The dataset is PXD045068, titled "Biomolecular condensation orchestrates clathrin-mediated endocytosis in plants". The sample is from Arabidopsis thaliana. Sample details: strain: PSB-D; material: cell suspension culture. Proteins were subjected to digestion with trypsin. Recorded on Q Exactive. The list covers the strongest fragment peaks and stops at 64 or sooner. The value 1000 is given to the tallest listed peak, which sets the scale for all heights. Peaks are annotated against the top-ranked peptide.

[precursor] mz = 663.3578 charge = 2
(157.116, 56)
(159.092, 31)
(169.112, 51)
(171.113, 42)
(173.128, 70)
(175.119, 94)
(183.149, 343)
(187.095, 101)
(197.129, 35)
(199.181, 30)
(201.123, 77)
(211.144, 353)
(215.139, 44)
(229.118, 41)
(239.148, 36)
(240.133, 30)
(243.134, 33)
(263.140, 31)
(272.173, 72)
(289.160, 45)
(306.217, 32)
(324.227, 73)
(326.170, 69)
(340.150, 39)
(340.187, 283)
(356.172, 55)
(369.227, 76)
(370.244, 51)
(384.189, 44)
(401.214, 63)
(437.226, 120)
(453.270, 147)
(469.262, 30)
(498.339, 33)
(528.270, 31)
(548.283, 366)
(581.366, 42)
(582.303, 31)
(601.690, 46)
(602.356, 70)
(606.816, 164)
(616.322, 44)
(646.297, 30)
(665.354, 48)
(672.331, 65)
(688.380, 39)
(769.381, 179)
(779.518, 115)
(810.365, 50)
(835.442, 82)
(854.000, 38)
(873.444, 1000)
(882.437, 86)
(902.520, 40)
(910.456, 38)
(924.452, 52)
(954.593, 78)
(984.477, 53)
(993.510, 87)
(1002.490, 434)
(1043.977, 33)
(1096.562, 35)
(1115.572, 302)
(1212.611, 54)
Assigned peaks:
175.119 → y1
183.149 → a2
201.123 → int(ID-CO)
211.144 → b2
215.139 → int(IE-CO)
229.118 → int(ID)
243.134 → int(IE)
306.217 → b3-H2O
324.227 → b3
326.170 → int(PID)
340.187 → int(PIE)
384.189 → y3-NH3
401.214 → y3
437.226 → y7(2+)
453.270 → b4
548.283 → y4
606.816 → y10(2+)
665.354 → int(PIEPID)
873.444 → y7
984.477 → y8-H2O
1002.490 → y8
1115.572 → y9
Best candidate: LPIEPIDFPER - 0.99
Modified residues: none | Chemical formula: C62H96N14O18 | Precursor mass error: -1.2 ppm | Bonds covered: 7 of 10 | Neutral mass: 1324.701 Da
Probable second peptide in the scan: FAHLFLEEDNKPVEVLPSSEPPR, charge 4, m/z 663.34; its peaks: y2 272.173, b3 356.172, b5 616.322, y6 672.331, y7 769.381